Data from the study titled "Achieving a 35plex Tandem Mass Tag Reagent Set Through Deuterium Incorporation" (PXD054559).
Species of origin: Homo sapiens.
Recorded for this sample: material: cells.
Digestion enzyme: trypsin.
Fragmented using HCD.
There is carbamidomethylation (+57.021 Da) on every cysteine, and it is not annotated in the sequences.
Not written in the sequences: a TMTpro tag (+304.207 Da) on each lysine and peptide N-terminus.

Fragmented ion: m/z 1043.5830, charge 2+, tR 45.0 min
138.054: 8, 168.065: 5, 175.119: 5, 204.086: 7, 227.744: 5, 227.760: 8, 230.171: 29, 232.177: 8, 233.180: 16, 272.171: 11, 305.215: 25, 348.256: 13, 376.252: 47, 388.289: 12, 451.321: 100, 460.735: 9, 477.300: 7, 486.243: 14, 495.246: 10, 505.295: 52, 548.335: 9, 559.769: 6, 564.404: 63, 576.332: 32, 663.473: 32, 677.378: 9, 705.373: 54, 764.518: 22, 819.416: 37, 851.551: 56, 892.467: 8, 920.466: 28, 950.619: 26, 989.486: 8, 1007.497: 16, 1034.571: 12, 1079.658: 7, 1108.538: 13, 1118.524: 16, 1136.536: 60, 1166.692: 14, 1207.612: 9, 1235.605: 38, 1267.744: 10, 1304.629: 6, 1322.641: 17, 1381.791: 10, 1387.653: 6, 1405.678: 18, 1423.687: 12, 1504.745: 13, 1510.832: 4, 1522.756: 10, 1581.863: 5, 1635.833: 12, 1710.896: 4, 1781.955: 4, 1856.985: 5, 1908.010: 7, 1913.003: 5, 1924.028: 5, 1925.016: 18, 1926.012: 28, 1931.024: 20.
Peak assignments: {"y1 +K": 451.321, "y2 +L": 564.404, "y3 +V": 663.473, "y4 +T": 764.518, "y5 +S": 851.551, "y6 +V": 950.619, "y7 +E": 1079.658, "y8 +S": 1166.692, "y9 +T": 1267.744, "y10 +N": 1381.791, "y11 +E": 1510.832, "y12 +A": 1581.863, "y13 +E": 1710.896, "b1 +A": 376.252, "b2 +E": 505.295, "b3 +A": 576.332, "b4 +E": 705.373, "b5 +N": 819.416, "b6 +T": 920.466, "b7 +S": 1007.497, "b8 +E": 1136.536, "b9 +V": 1235.605, "b10 +S": 1322.641, "b11 +T": 1423.687, "b12 +V": 1522.756, "b13 +L": 1635.833, "b7-H2O": 989.486, "b8-H2O": 1118.524, "b10-H2O": 1304.629, "b11-H2O": 1405.678, "b12-H2O": 1504.745, "a1": 348.256, "a2": 477.300, "a3": 548.335, "a4": 677.378, "a6": 892.467, "a8": 1108.538, "a9": 1207.612, "p-H2O(2+)": 1034.571, "tag ion": 305.215}
Suggested sequence: AEAENTSEVSTVLK - 0.99
Molecular formula: C77[13C]14H154N18[15N]4O32
Calculated mass: 2085.1451 Da
Bonds covered: 13 of 13
Protein's organism: Homo sapiens
Residues whose order the peaks leave open: none